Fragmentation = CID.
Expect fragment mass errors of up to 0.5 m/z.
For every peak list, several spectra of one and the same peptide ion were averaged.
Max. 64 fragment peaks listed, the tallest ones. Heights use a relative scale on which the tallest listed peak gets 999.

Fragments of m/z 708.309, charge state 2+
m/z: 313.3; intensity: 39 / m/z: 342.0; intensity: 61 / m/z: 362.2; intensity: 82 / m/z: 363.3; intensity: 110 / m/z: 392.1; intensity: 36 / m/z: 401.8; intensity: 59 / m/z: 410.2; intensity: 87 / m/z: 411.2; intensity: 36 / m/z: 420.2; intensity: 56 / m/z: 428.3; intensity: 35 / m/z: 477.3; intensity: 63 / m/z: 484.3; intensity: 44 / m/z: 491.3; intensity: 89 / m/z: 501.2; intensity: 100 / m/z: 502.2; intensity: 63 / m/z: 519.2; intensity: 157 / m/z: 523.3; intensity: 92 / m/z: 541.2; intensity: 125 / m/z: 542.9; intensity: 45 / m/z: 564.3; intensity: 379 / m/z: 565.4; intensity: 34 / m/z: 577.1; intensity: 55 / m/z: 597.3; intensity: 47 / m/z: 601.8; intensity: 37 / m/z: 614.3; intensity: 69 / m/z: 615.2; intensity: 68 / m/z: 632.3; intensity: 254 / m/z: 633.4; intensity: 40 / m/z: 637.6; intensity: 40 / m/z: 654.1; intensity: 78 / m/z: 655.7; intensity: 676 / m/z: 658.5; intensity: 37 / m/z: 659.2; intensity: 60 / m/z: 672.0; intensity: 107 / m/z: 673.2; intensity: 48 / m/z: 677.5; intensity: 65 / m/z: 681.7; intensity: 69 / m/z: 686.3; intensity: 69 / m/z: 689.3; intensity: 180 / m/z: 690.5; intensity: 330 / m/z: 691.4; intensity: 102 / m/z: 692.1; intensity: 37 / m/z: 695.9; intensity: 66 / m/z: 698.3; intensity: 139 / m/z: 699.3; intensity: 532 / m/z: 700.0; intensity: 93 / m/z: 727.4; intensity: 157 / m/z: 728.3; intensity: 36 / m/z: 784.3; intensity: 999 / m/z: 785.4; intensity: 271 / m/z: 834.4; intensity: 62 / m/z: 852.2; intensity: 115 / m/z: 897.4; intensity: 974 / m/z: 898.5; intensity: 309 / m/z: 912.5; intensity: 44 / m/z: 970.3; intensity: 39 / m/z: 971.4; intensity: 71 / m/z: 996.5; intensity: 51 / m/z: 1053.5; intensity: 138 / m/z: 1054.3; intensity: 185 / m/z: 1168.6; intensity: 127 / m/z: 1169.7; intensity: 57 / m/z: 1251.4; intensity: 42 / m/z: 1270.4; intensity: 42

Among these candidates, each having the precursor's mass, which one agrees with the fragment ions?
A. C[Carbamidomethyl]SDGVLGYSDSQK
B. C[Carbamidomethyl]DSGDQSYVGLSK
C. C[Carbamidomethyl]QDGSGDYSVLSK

Answer: A
Ion types: b and y; matched: 16 for A, 4 for B and 3 for C.

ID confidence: almost certain
Explained peaks: 362.2 is y3 | 363.3 is b3 | 392.1 is a4 | 420.2 is b4 | 477.3 is y4 | 491.3 is a5 | 501.2 is b5-H2O | 519.2 is b5 | 564.3 is y5 | 565.4 is y5 isotope | 614.3 is b6-H2O | 632.3 is b6 | 633.4 is b6 isotope | 689.3 is b7 | 699.3 is precursor-H2O++ | 727.4 is y6 | 728.3 is y6 isotope | 784.3 is y7 | 785.4 is y7 isotope | 834.4 is b8-H2O | 897.4 is y8 | 898.5 is y8 isotope | 996.5 is y9 | 1053.5 is y10 | 1054.3 is b10 | 1168.6 is y11 | 1169.7 is y11 isotope